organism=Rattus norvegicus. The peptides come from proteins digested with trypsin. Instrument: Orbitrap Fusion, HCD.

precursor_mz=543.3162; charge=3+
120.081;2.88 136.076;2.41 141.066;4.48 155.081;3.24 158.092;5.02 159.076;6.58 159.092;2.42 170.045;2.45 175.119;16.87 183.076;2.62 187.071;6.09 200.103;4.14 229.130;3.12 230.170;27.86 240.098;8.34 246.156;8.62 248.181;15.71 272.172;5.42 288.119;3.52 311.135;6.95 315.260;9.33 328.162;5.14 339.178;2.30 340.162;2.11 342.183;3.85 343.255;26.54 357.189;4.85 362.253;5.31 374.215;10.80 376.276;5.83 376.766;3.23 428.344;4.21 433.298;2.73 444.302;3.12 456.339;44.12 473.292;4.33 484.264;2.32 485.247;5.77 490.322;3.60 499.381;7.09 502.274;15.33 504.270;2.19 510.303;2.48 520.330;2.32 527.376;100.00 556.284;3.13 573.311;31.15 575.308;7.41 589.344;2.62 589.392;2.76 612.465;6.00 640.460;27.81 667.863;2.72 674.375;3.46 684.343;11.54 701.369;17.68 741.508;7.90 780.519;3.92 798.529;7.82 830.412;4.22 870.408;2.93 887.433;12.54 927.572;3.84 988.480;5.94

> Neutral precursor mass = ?
The expression (m/z − 1.00728) × 3 evaluates to 1626.927 Da.

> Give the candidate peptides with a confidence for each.
- (+229.16)-LLAITGEQAQQAR, 99%

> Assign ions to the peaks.
- y1 +R, 175.12
- y2 +A, 246.16
- y3 +Q, 374.22
- y4 +Q, 502.27
- y5 +A, 573.31
- y6 +Q, 701.37
- y7 +E, 830.41
- y8 +G, 887.43
- y9 +T, 988.48
- b1 +(+229.16)-L, 343.26
- b2 +L, 456.34
- b3 +A, 527.38
- b4 +I, 640.46
- b5 +T, 741.51
- b6 +G, 798.53
- b7 +E, 927.57
- y1-NH3, 158.09
- y2-NH3, 229.13
- y3-NH3, 357.19
- y4-H2O, 484.26
- y4-NH3, 485.25
- y5-NH3, 556.28
- y6-NH3, 684.34
- y8-NH3, 870.41
- b6-H2O, 780.52
- a1, 315.26
- a2, 428.34
- a3, 499.38
- a4, 612.47
- internal TG-H2O, 141.07
- internal TG, 159.08
- internal GE, 187.07
- internal QA, 200.10
- internal TGE, 288.12
- internal QAQ, 328.16
- tag ion, 230.17

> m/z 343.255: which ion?
The identity of the m/z 343.255 peak is b1: the first residue (L), charge 1+.

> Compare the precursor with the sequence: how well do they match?
Referenced to the computed m/z of 543.3158, the error is +0.7 ppm.

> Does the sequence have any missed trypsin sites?
No, none.